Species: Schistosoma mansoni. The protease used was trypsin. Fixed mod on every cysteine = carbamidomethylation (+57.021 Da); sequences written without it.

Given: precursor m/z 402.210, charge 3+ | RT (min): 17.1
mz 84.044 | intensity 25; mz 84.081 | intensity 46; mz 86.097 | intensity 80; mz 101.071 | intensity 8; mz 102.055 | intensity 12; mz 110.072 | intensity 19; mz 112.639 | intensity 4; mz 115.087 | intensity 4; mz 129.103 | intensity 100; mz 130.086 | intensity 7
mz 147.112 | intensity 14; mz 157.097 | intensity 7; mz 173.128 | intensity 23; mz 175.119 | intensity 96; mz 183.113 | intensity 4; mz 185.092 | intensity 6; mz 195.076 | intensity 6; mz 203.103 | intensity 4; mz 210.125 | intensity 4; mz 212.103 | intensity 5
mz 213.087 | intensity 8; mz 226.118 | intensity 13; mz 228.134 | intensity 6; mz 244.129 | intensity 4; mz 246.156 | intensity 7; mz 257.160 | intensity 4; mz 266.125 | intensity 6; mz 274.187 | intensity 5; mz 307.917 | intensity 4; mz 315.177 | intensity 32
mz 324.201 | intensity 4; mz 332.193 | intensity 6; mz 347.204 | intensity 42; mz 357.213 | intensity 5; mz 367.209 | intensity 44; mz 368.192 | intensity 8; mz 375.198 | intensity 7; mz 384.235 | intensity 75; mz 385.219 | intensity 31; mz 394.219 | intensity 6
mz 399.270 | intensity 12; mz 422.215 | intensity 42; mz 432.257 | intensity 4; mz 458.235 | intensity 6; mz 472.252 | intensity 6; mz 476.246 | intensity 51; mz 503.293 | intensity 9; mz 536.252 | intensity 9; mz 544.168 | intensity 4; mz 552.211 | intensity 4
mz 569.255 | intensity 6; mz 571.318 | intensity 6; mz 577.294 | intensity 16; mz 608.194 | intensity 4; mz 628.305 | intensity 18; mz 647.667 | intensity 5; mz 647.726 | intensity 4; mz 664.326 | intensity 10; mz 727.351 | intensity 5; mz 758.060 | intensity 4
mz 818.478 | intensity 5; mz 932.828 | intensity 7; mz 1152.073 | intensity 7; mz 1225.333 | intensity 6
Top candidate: IKDPSSTETAR
Reliability: high
Not ruled out: none in contention
Matched intensity: 38%
Bonds covered: 7 of 10
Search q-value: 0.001
Peak annotations: 175.119 is y1, 86.097 is immonium L/I, 476.246 is y4, 84.081 is immonium K-NH3, 347.204 is y3, 84.044 is immonium E-H2O, 577.294 is y5, 102.055 is immonium E, 664.326 is y6, 246.156 is y2, 458.235 is y4-H2O, 357.213 is b3